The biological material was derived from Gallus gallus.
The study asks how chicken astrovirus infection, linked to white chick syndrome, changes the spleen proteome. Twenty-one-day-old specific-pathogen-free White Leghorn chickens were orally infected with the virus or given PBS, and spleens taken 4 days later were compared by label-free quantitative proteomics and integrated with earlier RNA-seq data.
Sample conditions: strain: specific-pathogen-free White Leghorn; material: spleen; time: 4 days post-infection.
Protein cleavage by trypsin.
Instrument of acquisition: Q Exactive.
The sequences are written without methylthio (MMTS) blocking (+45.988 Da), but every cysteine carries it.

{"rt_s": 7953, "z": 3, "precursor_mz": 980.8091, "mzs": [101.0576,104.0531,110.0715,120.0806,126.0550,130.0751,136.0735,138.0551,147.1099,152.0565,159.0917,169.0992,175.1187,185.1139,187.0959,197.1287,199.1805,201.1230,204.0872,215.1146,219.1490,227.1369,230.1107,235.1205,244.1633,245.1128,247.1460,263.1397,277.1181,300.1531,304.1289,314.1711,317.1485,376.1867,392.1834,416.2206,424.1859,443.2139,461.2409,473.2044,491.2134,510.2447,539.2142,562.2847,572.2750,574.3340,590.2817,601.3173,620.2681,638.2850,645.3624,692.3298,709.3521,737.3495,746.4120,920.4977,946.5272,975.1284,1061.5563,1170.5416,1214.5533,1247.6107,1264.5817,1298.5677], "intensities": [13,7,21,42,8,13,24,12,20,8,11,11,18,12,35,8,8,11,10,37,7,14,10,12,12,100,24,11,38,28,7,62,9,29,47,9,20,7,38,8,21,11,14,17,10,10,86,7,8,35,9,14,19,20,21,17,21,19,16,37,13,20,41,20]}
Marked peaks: [(175.1187, "y1 +R"), (574.3340, "y5"), (645.3624, "y6 +A"), (746.4120, "y7 +T"), (946.5272, "y9 +SI"), (1061.5563, "y10 +D"), (1170.5416, "y20++"), (1264.5817, "y22++ +TS"), (300.1531, "b3 +EGL"), (601.3173, "b6 +LTS"), (187.0959, "y3-NH3++"), (975.1284, "precursor-NH3+++"), (110.0715, "imm(H)"), (136.0735, "imm(Y)"), (159.0917, "imm(W)")]
Top candidate: EGLLTSPHEIYDHSNWDSITAALSQR (90%)
Modified residues: none
Chemical formula: C128H194N36O44
Theoretical neutral mass: 2939.4050 Da
Intensity explained: 24%
Bond coverage: 9 of 25
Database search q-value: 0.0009
From protein: Gag polyprotein (LOC112530621, A0A8V0XTM3)
Taxon: Gallus gallus
Precursor neutral mass: 2939.405 Da
Order not shown by the fragments: E1-L3, T5-S6, P7-W16, S18-I19, A22-Q25